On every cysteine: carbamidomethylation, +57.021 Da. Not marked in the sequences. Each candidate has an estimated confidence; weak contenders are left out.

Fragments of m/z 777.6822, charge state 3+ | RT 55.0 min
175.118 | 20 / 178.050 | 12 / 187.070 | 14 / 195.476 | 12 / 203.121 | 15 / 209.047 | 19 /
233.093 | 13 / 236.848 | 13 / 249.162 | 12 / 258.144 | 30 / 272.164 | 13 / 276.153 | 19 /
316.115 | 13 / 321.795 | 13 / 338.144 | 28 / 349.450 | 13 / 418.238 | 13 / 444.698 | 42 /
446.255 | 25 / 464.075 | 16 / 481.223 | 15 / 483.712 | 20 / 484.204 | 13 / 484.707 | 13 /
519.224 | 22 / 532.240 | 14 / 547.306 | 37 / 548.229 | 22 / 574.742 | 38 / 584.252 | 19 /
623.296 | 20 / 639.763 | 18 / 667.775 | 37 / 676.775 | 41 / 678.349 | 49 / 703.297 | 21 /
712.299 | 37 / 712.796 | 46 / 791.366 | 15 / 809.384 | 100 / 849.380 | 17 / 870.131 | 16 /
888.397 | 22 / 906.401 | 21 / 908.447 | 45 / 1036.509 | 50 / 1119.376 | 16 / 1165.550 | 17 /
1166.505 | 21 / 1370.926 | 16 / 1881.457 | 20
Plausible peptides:
  EAHERPEGMEEGAVMMTGLEK (0.99)
Calculated mass: 2330.0341 Da | Mass error: -4.0 ppm | Protein: UDP-N-acetylglucosamine 2-epimerase (NITMOv2_3487, A0A0K2GG94) | Protein's organism: Nitrospira moscoviensis | Stretches of unproven order: E1-H3, E4-E7, G18-L19, E20-K21
Annotated peaks:
y2 +EK 276.15
y4 +GL 446.26
y5 +T 547.31
y6 +M 678.35
y7 +M 809.38
y8 +V 908.45
y10 +GA 1036.51
y11 +E 1165.55
b3 +EAH 338.14
b7 849.38
b8 +G 906.40
b9²⁺ +M 519.22
b12²⁺ +EEG 676.78
b13²⁺ +A 712.30
y2-H2O 258.14
y7-H2O 791.37
b8-H2O 888.40
b8-H2O²⁺ 444.70
b10-H2O²⁺ 574.74
b12-H2O²⁺ 667.78
b13-H2O²⁺ 703.30
EG internal 187.07
MT internal 233.09
EEG internal 316.12
b13²⁺ M+1 712.80

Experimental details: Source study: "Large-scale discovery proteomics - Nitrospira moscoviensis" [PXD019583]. Biological source: Nitrospira moscoviensis. Conditions of this sample: run type: fraction series; strain: M-1; genome: NZ_CP011801.1; material: cells; medium: NOB mineral salts medium with nitrite; setting: membrane bioreactor, steady state; extract: soluble protein fraction, high pH reversed-phase fractionated; fraction: high pH fraction 3. The proteins were cleaved with trypsin. Instrument | Q Exactive.